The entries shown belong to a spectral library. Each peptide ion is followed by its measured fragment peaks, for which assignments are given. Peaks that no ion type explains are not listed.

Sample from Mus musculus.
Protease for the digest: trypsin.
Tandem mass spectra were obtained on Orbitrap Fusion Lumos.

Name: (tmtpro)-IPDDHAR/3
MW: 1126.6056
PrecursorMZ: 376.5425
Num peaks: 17
110.07 69 imm. H
112.09 6 imm. R-NH3
158.09 14 y1-NH3
175.12 59 y1
192.11 11 y3++
229.13 6 y2-NH3
246.16 29 y2
305.21 100 intact tag
366.19 8 y3-NH3
368.12 7 DDH internal
383.21 42 y3
390.30 39 a1
418.30 45 b1
498.24 15 y4
595.26 3 y5-H2O
613.27 16 y5
710.32 10 y6
Posterior probability: 99%

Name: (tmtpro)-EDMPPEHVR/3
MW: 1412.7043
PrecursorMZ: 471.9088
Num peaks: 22
110.07 16 imm. H
112.09 2 imm. R-NH3
158.09 4 y1-NH3
175.12 25 y1
209.14 3 HV-CO internal
237.13 4 HV internal
249.10 4 EH-H2O internal
257.16 2 y2-NH3
267.11 4 EH internal
305.21 13 intact tag
364.16 9 PEH internal
394.22 7 y3-NH3
411.25 15 y3
434.26 17 b1
522.28 2 y4-H2O
540.29 10 y4
549.28 100 b2
637.34 72 y5
652.33 8 a3
680.32 21 b3
717.37 4 y6-NH3
734.39 27 y6
Posterior probability: 99%

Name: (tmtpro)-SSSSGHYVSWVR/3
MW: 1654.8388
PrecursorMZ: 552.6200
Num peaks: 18
110.07 100 imm. H
136.08 31 imm. Y
158.09 10 y1-NH3
159.09 13 imm. W
175.12 55 y1
257.16 9 y2-NH3
305.21 79 intact tag
392.25 12 b1
424.21 21 b6++
479.28 7 b2
547.30 32 y4
566.31 7 b3
646.36 40 y5
653.34 18 b4
682.37 8 a5
692.35 14 b5-H2O
710.36 60 b5
809.43 66 y6
Posterior probability: 99%

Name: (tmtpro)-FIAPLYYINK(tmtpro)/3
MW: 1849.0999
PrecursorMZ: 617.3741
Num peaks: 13
120.08 22 imm. F
136.08 100 imm. Y
305.21 27 intact tag
451.32 59 y1
452.28 25 b1
548.34 10 y2-NH3
565.36 91 b2
636.40 98 b3
678.45 18 y3
733.46 19 b4
818.55 11 a5
846.54 64 b5
1009.60 22 b6
Posterior probability: 99%